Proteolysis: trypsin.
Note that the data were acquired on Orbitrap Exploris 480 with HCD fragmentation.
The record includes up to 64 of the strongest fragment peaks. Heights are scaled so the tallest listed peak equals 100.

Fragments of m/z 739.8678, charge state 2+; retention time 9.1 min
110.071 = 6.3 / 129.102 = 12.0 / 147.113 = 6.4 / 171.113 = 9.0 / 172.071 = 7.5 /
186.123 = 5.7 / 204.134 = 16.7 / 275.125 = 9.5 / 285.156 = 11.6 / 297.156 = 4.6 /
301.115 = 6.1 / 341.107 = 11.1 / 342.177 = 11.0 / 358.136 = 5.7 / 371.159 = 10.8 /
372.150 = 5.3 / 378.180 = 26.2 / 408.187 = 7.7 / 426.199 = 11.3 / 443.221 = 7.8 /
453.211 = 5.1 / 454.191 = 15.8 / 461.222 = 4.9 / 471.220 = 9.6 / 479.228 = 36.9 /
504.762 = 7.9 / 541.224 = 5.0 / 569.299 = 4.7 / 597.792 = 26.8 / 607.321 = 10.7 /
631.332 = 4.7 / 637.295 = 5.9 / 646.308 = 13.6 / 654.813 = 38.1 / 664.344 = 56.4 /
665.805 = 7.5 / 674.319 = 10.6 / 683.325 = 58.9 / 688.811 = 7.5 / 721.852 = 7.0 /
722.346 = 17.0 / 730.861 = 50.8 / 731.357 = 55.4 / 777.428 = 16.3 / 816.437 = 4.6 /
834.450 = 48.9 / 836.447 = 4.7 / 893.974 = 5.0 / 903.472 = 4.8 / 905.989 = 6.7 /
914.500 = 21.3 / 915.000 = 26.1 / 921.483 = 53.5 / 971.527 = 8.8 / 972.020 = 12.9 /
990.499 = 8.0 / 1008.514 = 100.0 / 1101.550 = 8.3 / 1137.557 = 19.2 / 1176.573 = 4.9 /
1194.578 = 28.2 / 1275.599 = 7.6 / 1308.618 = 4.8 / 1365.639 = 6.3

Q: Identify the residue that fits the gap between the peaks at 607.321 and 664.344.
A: The gap amounts to 57.023; the matching residue is glycine (G) at residue mass 57.021.

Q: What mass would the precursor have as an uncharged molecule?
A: Mass (neutral) 1477.721 Da, computed as (m/z − 1.00728) × 2.

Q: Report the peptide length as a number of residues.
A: Peptide length = 15 residues.

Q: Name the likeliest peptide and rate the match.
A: LGNGESSGLGKTC[+71.0371]GK (confidence 0.90)

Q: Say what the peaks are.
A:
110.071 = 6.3 ? / 129.102 = 12.0 y1-18 / 147.113 = 6.4 y1 / 171.113 = 9.0 b2 / 172.071 = 7.5 internal GN /
186.123 = 5.7 y2-18 / 204.134 = 16.7 y2 / 275.125 = 9.5 ? / 285.156 = 11.6 b3 / 297.156 = 4.6 ? /
301.115 = 6.1 internal NGE / 341.107 = 11.1 ? / 342.177 = 11.0 b4 / 358.136 = 5.7 internal GNGE / 371.159 = 10.8 ? /
372.150 = 5.3 ? / 378.180 = 26.2 y3 / 408.187 = 7.7 ? / 426.199 = 11.3 ? / 443.221 = 7.8 a5 /
453.211 = 5.1 b5-18 / 454.191 = 15.8 b5-17 / 461.222 = 4.9 y4-18 / 471.220 = 9.6 b5 / 479.228 = 36.9 y4 /
504.762 = 7.9 y10^2 / 541.224 = 5.0 b6-17 / 569.299 = 4.7 ? / 597.792 = 26.8 y12^2 / 607.321 = 10.7 y5 /
631.332 = 4.7 ? / 637.295 = 5.9 ? / 646.308 = 13.6 ? / 654.813 = 38.1 y13^2 / 664.344 = 56.4 y6 /
665.805 = 7.5 ? / 674.319 = 10.6 y14-18^2 / 683.325 = 58.9 y14^2 / 688.811 = 7.5 ? / 721.852 = 7.0 ? /
722.346 = 17.0 ? / 730.861 = 50.8 precursor-18^2 / 731.357 = 55.4 precursor-17^2 / 777.428 = 16.3 y7 / 816.437 = 4.6 y8-18 /
834.450 = 48.9 y8 / 836.447 = 4.7 ? / 893.974 = 5.0 ? / 903.472 = 4.8 y9-18 / 905.989 = 6.7 ? /
914.500 = 21.3 ? / 915.000 = 26.1 ? / 921.483 = 53.5 y9 / 971.527 = 8.8 ? / 972.020 = 12.9 ? /
990.499 = 8.0 y10-18 / 1008.514 = 100.0 y10 / 1101.550 = 8.3 b12 / 1137.557 = 19.2 y11 / 1176.573 = 4.9 y12-18 /
1194.578 = 28.2 y12 / 1275.599 = 7.6 b13 / 1308.618 = 4.8 y13 / 1365.639 = 6.3 y14

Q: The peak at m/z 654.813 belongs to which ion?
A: That peak, m/z 654.813, is y13^2: the last 13 residues (NGESSGLGKTCGK), charge 2+.

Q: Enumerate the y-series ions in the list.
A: y1, y2, y3, y4, y5, y6, y7, y8, y9, y10, y11, y12, y13 and y14.

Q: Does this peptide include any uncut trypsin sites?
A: The sequence shows 1: after K11.